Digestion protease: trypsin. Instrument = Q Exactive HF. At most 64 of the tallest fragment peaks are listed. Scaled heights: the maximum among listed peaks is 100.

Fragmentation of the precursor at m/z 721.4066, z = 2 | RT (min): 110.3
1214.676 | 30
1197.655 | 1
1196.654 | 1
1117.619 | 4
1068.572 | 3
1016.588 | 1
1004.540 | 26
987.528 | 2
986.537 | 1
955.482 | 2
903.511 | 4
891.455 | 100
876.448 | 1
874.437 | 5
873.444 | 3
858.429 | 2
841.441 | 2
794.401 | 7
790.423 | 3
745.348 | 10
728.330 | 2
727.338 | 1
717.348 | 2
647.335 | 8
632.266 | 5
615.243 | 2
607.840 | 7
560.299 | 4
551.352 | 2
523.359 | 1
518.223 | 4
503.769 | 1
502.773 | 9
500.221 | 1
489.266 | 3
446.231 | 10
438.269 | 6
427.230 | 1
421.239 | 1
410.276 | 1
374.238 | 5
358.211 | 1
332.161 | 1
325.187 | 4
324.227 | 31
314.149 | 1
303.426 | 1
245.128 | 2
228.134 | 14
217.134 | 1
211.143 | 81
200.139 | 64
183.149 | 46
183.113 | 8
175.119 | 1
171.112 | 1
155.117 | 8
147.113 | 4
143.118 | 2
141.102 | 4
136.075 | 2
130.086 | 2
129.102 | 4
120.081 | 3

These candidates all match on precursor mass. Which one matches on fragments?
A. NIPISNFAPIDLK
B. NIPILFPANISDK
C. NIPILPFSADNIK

C.

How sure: high
Peak assignments:
y8	891.455
internal-IP	211.143
a2	200.139
internal-IP-CO	183.149
internal-IPI	324.227
y11	1214.676
y9	1004.540
b2	228.134
y8++	446.231
y9++	502.773
y6	647.335
y7	794.401
y11++	607.840
b4	438.269
y3	374.238
internal-PFSADN	632.266
internal-PFSAD	518.223
y10	1117.619
y5	560.299
b3	325.187
y1	147.113
y1-H2O	129.102
y8-H2O	873.444
y4	489.266
Imm-F	120.081
b10	1068.572
b5	551.352
y1-NH3	130.086
internal-PF	245.128
internal-PF-CO	217.134
y9-H2O	986.537
a5	523.359
b4-NH3	421.239
y11-NH3	1197.655
a4	410.276
y11-H2O	1196.654
internal-PFS-H2O	314.149
internal-LPF	358.211
internal-PFS	332.161